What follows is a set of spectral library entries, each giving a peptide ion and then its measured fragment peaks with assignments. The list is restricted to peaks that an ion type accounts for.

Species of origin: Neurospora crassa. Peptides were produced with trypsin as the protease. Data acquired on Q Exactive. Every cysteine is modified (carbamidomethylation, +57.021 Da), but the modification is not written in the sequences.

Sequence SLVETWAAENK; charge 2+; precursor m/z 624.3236
173.129;100 a2
147.113;76 y1
201.124;64 b2
129.103;62 y1-H2O
130.087;26 y1-NH3
261.156;22 y2
532.275;19 y5
819.409;14 y7
159.092;14 imm. W
948.441;12 y8
718.357;12 y6
461.239;10 y4
372.190;8 y3-H2O
300.192;8 b3
1047.504;7 y9
102.056;6 imm. E
Confidence: high, 90%

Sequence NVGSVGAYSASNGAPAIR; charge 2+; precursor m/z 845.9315
186.124;100 a2
175.120;97 y1
214.119;92 b2
1234.621;87 y13
943.498;76 y10
1106.562;59 y11
456.294;48 y4
785.426;47 y8
856.466;39 y9
340.163;37 b4-H2O
584.353;20 y6
1177.604;20 y12
226.119;20 internal-GAP
271.141;19 b3
169.098;19 internal-AP
1477.735;19 y16
1333.689;16 y14
136.076;16 imm. Y
358.177;15 b4
698.397;14 y7
271.174;13 y2-NH3
158.092;12 y1-NH3
254.115;11 b3-NH3
141.103;10 internal-AP-CO
244.131;10 internal-VGS
568.280;9 b7-NH3
288.204;9 y2
297.157;8 internal-GAPA
197.093;8 b2-NH3
527.332;7 y5
228.135;7 internal-VGA
112.088;6 imm. R-NH3
1420.711;6 y15
Confidence: very high, 99%

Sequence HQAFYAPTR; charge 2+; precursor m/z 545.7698
110.072;100 imm. H
175.120;24 y1
825.428;24 y7
953.483;14 y8
120.081;14 imm. F
356.194;12 y3-NH3
249.099;12 b2-NH3
266.125;10 b2
754.391;8 y6
324.146;7 b5++
607.319;5 y5
350.667;5 b6-H2O++
373.220;5 y3
136.076;5 imm. Y
319.151;4 b3-H2O
444.258;4 y4
936.460;4 y8-NH3
248.115;3 b2-H2O
700.324;3 b6-H2O
158.093;3 y1-NH3
427.231;2 y4-NH3
112.088;2 imm. R-NH3
935.465;1 y8-H2O
Confidence: high, 90%

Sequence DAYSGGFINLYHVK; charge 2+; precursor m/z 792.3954
136.076;100 imm. Y
383.241;15 y3
159.077;13 a2
120.081;13 imm. F
773.432;11 y6
546.306;11 y4
110.072;10 imm. H
187.072;10 b2
129.103;9 y1-H2O
147.113;8 y1
1234.661;8 y11
1147.620;7 y10
246.182;6 y2
350.135;6 b3
886.516;6 y7
130.087;5 y1-NH3
659.393;4 y5
400.198;3 internal-YHV
341.221;3 internal-INL
Confidence: very high, 99%